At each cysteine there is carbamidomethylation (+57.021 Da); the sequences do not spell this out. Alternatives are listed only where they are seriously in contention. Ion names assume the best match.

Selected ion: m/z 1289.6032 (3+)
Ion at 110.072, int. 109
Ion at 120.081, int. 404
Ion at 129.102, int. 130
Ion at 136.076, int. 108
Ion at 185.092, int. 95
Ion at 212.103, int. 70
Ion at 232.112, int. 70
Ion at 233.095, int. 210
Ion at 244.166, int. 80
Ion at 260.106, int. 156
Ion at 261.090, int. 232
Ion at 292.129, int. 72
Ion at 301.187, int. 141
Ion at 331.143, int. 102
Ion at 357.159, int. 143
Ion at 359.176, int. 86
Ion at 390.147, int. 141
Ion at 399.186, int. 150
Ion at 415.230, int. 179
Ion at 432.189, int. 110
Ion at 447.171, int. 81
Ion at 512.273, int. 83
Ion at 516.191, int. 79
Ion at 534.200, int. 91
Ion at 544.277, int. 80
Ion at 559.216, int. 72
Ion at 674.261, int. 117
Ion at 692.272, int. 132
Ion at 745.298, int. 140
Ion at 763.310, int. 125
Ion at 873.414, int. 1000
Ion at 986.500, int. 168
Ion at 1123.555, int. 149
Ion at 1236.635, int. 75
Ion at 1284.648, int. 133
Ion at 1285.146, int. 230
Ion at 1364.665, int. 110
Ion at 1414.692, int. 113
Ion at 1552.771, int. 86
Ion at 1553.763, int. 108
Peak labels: 244.17 y2, 301.19 y3, 415.23 y4, 544.28 y5, 873.41 y8, 986.50 y9, 1123.56 y10, 1236.64 y11, 1552.77 y14, 1284.65 y22(2+), 1364.67 y23(2+), 261.09 b2, 129.10 y1-18, 390.15 b3-18, 447.17 b4-18, 534.20 b5-18, 692.27 b7-18, 763.31 b8-18, 233.10 a2, 232.11 internal CV-28, 260.11 internal CV, 292.13 internal FGS, 331.14 internal ACV, 357.16 internal VCP, 359.18 internal CVV, 399.19 internal PVSD, 432.19 internal TACV, 512.27 internal PVSDI, 110.07 imm H, 120.08 imm F, 136.08 imm Y, 1285.15 y22(2+) isotope, 1553.76 y14 isotope
Suggested sequence: EMFGSGTACVVCPVSDILYK(succ)GQMLHIPTMENGPK
Match confidence: 90%
Precursor error: +0.5 ppm; Explained intensity: 88%; Backbone bonds with an ion: 12 of 33; Source protein: Branched-chain-amino-acid aminotransferase, cytosolic (Bcat1, P24288); Protein's organism: Mus musculus; Measured neutral mass: 3865.788 Da; Order not fixed by the main ion series: E1-M2, F3-V11, P13-K20, G21-M23, P27-M29, P33-K34

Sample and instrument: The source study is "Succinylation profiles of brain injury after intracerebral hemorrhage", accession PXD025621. The biological source of the sample is Mus musculus. Brain tissue lysed in urea buffer with nicotinamide and trichostatin A, trypsin-digested, succinyllysine peptides enriched with antibody beads, C18 ZipTip desalting; EASY-nLC 1200 reverse-phase gradient, Q Exactive HF(-X) data-dependent HCD, label-free quantification. Sample conditions: strain: C57BL/6; material: brain tissue; treatment: sham (saline injection); time: 3 days after surgery; extract: succinyllysine-enriched peptides. Proteins were digested with trypsin. Run on Q Exactive HF, fragmented with HCD.